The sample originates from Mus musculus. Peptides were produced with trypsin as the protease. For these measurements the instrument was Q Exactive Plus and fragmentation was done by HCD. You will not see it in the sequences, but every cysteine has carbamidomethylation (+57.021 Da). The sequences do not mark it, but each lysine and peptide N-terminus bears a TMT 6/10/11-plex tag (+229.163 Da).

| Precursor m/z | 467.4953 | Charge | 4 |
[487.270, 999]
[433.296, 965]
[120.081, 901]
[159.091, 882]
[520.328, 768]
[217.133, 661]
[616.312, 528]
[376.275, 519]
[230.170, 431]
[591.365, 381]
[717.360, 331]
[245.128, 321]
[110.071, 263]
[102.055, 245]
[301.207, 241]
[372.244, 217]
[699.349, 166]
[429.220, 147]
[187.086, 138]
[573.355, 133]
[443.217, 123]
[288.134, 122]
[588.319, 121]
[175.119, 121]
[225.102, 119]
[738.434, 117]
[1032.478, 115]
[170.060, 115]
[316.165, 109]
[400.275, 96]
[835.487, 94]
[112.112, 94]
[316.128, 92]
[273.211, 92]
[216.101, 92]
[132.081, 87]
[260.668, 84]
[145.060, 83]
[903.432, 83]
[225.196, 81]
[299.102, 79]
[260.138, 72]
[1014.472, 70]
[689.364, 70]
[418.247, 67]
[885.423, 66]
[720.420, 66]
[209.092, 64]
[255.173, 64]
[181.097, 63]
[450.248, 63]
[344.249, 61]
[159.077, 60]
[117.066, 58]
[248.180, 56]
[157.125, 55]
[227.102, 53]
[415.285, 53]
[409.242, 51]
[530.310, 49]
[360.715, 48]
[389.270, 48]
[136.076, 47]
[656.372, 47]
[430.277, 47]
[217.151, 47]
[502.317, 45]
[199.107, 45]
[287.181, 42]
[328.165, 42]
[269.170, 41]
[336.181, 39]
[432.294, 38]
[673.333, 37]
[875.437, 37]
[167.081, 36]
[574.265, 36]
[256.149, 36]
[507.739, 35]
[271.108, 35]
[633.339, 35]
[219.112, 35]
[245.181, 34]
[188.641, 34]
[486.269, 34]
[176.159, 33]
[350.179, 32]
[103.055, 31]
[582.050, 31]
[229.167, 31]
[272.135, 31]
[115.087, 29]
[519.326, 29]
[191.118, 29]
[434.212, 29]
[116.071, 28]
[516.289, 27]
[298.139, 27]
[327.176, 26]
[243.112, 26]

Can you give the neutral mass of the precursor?
1865.952 Da [(m/z − 1.00728) × 4].

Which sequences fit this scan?
- AADETWEPFASGK: confident

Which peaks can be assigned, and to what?
102.055 = Imm-E, 117.066 = SG-CO internal, 120.081 = Imm-F, 145.060 = SG internal, 159.077 = AS internal, 159.091 = Imm-W, 188.641 = y(1)^2, 191.118 = FA-CO internal, 199.107 = EP-CO internal, 209.092 = EP-H2O internal, 217.133 = PF-CO internal, 217.151 = y(2)^2, 219.112 = FA internal, 227.102 = EP internal, 230.170 = intact tag, 245.128 = PF internal, 260.138 = TW-CO internal, 260.668 = y(3)^2, 273.211 = a(1), 287.181 = y(4)-H2O^2, 288.134 = TW internal, 301.207 = b(1), 316.128 = WE internal, 316.165 = PFA internal, 344.249 = a(2), 360.715 = y(5)-H2O^2, 372.244 = b(2), 376.275 = y(1), 409.242 = y(6)-H2O^2, 415.285 = y(2)-H2O, 418.247 = y(6)^2, 433.296 = y(2), 487.270 = b(3), 502.317 = y(3)-H2O, 520.328 = y(3), 573.355 = y(4)-H2O, 588.319 = a(4), 591.365 = y(4), 616.312 = b(4), 689.364 = a(5), 699.349 = b(5)-H2O, 717.360 = b(5), 720.420 = y(5)-H2O, 738.434 = y(5), 835.487 = y(6), 885.423 = b(6)-H2O, 903.432 = b(6), 1014.472 = b(7)-H2O, 1032.478 = b(7)

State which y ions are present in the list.
y1, y2, y3, y4, y5 and y6.

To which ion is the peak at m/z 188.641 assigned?
The annotation at m/z 188.641 is y(1)^2, which stands for the last residue (K), charge 2+.